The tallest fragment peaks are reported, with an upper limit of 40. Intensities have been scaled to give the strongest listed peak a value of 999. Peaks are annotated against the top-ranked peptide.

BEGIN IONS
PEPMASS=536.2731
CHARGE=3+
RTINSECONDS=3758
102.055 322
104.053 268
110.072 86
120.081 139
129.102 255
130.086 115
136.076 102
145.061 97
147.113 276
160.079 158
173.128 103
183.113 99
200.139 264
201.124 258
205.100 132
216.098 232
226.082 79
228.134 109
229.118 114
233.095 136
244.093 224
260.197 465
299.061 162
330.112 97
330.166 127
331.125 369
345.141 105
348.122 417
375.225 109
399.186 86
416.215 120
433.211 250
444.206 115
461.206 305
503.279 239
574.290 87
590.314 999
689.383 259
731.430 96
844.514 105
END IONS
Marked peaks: [(102.055, "imm. E"), (104.053, "imm. M"), (129.102, "y1-18"), (130.086, "y1-17"), (145.061, "int(SG)"), (147.113, "y1"), (201.124, "int(DI-28)"), (205.100, "a2"), (216.098, "int(TN)"), (226.082, "int(NE-18)"), (229.118, "int(DI)"), (233.095, "b2"), (244.093, "int(NE)"), (260.197, "y2"), (330.112, "b3-18"), (330.166, "int(TDI)"), (331.125, "int(SGAD)"), (345.141, "int(TNE)"), (348.122, "b3"), (375.225, "y3"), (433.211, "a4"), (444.206, "int(TNEV)"), (461.206, "b4"), (503.279, "y5"), (574.290, "b5"), (590.314, "y6"), (689.383, "y7")]
Interpretation: MTDIITNEVSGADLK
Certainty: confident
Not ruled out: none close
PTMs: none | Elemental formula: C67H115N17O26S | Matched intensity: 80% | Bonds covered: 10 of 14 | Source protein: Small ribosomal subunit protein eS1 (RpS3A, P55830) | Taxon: Drosophila melanogaster | Precursor neutral mass: 1605.797 Da

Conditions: This one is from Drosophila melanogaster. Digestion: trypsin. The instrument was Q Exactive, and the fragmentation method was HCD.